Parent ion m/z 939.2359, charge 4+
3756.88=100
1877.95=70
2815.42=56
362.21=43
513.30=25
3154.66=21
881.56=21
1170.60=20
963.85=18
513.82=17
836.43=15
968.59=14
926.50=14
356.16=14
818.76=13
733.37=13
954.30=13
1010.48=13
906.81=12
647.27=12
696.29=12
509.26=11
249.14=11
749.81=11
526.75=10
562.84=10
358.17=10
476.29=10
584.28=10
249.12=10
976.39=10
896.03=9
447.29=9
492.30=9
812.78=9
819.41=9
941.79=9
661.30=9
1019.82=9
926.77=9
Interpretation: DPDC(+57.02)LTYLYYSAVDPIRDTNSGLVGPLLIC(+57.02)KPK
Reliability: uncertain, 60%
Ions assigned:
3756.88=100 [?]
1877.95=70 [?]
2815.42=56 [?]
362.21=43 [?]
513.30=25 [y9²⁺]
3154.66=21 [?]
881.56=21 [?]
1170.60=20 [?]
963.85=18 [y26³⁺]
513.82=17 [?]
836.43=15 [?]
968.59=14 [y8]
926.50=14 [?]
356.16=14 [?]
818.76=13 [?]
733.37=13 [?]
954.30=13 [?]
1010.48=13 [?]
906.81=12 [?]
647.27=12 [?]
696.29=12 [?]
509.26=11 [?]
249.14=11 [?]
749.81=11 [?]
526.75=10 [?]
562.84=10 [y10²⁺]
358.17=10 [?]
476.29=10 [y8-NH3²⁺]
584.28=10 [?]
249.12=10 [?]
976.39=10 [?]
896.03=9 [?]
447.29=9 [?]
492.30=9 [?]
812.78=9 [?]
819.41=9 [?]
941.79=9 [?]
661.30=9 [?]
1019.82=9 [?]
926.77=9 [?]

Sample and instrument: The sample: extract: PBS wash with protease inhibitors. Digestion enzyme: trypsin. Source instrument: timsTOF Pro.